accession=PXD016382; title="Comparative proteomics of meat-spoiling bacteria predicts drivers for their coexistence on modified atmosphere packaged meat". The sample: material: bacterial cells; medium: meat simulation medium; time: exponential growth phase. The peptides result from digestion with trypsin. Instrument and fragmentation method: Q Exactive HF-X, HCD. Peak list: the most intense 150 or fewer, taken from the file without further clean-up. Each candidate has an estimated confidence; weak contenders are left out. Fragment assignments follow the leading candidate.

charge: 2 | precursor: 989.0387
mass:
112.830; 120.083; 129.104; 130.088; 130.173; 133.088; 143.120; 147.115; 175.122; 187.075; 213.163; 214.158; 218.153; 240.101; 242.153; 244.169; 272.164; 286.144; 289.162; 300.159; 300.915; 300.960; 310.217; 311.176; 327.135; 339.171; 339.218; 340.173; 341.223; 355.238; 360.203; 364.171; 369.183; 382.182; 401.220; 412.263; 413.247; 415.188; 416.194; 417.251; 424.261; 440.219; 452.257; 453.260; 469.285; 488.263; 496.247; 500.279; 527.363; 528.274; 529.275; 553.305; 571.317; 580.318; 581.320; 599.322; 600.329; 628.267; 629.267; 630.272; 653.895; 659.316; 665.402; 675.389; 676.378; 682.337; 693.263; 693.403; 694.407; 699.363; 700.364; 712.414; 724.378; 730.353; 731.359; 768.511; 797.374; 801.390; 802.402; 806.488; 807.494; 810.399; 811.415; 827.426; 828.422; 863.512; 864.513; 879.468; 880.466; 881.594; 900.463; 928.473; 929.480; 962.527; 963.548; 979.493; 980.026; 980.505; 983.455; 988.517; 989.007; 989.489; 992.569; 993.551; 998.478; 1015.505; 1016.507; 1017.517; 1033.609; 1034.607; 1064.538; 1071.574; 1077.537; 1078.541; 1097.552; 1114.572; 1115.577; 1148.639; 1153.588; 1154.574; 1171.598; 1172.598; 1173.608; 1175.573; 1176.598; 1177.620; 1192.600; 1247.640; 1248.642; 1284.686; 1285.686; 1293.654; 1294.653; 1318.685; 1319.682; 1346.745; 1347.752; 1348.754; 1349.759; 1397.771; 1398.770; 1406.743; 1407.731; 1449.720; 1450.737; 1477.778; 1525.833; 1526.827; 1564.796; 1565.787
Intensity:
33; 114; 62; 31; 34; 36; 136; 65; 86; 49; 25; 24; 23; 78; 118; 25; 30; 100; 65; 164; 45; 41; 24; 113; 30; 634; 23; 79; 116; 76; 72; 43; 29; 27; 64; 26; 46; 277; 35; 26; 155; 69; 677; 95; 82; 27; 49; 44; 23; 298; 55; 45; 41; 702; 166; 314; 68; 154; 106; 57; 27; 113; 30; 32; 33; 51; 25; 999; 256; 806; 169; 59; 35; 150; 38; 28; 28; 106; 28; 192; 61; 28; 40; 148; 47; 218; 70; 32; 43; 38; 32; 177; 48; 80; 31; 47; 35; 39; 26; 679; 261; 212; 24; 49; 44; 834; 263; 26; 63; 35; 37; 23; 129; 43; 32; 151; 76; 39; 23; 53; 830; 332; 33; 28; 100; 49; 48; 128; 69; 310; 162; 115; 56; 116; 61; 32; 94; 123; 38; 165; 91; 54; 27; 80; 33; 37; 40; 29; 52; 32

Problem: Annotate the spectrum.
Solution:
175.12 y1 +R
360.20 y3 +AN
488.26 y4 +Q
699.36 y6 +PN
827.43 y7 +Q
928.47 y8 +T
1015.51 y9 +S
1114.57 y10 +V
1171.60 y11 +G
1284.69 y12 +L
1397.77 y13 +L
1525.83 y14 +Q
240.10 b2 +(pyro)-QQ
339.17 b3 +V
452.26 b4 +L
580.32 b5 +Q
693.40 b6 +L
806.49 b7 +L
863.51 b8 +G
682.34 y6-NH3
810.40 y7-NH3
998.48 y9-NH3
1097.55 y10-NH3
1153.59 y11-H2O
1154.57 y11-NH3
675.39 b6-H2O
676.38 b6-NH3
311.18 a3
424.26 a4
213.16 int VL
214.16 int LQ-CO
242.15 int LQ
341.22 int QVL
355.24 int LQL
412.26 int QLLG
469.29 int QVLQ
340.17 b3 13C
453.26 b4 13C
581.32 b5 13C
694.41 b6 13C
700.36 y6 13C
807.49 b7 13C
828.42 y7 13C
864.51 b8 13C
929.48 y8 13C
1016.51 y9 13C
1017.52 y9 13C2
1115.58 y10 13C
1172.60 y11 13C
1173.61 y11 13C2
1285.69 y12 13C
1398.77 y13 13C
1526.83 y14 13C

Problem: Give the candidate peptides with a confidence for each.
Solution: (pyro)-QQVLQLLGVSTQPNQANR, probability 90%

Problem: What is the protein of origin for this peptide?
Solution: ATP-dependent Clp protease ATP-binding subunit (CNY62_06330, A0A1D2KCM1, Brochothrix thermosphacta), residues 136 to 153; number of other genes with the same peptide: 1.

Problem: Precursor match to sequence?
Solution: Theoretical m/z = 989.0292, thus error = +9.6 ppm.

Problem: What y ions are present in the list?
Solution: y1, y3, y4, y6, y7, y8, y9, y10, y11, y12, y13 and y14.

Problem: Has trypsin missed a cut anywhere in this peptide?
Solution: No missed cleavages.